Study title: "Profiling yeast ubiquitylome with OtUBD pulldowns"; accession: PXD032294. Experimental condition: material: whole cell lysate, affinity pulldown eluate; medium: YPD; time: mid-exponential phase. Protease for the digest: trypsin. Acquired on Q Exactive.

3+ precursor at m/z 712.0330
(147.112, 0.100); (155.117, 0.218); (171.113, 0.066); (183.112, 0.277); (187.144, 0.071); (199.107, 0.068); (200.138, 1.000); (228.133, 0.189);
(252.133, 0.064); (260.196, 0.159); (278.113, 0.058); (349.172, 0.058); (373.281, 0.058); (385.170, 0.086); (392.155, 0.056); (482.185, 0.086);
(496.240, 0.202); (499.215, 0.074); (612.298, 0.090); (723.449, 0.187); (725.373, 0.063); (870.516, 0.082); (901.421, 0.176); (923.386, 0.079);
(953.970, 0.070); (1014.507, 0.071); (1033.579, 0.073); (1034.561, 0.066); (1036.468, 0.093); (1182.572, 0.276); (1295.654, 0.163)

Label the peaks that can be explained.
y1+ (147.112); y2+ (260.196); y3+ (373.281); y3++ (187.144); y6+ (723.449); y7+ (870.516); y8+ (1033.579); y9+ (1182.572); y10+ (1295.654); y16++ (953.970); b2+ (228.133); b6+ (612.298); a2+ (200.138); int(PT-CO) (171.113); int(PT) (199.107); int(PTAD) (385.170); int(PTADN) (499.215)

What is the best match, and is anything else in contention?
- NLPTADNLLC[Methylthio]YFHNVILK, probability 0.99

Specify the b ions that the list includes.
b2 and b6.

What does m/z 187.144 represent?
The signal at m/z 187.144 corresponds to y3++, namely the last 3 residues (ILK), charge 2+.

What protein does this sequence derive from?
Protein ICE2 (ICE2, P40499), residues 288 to 305.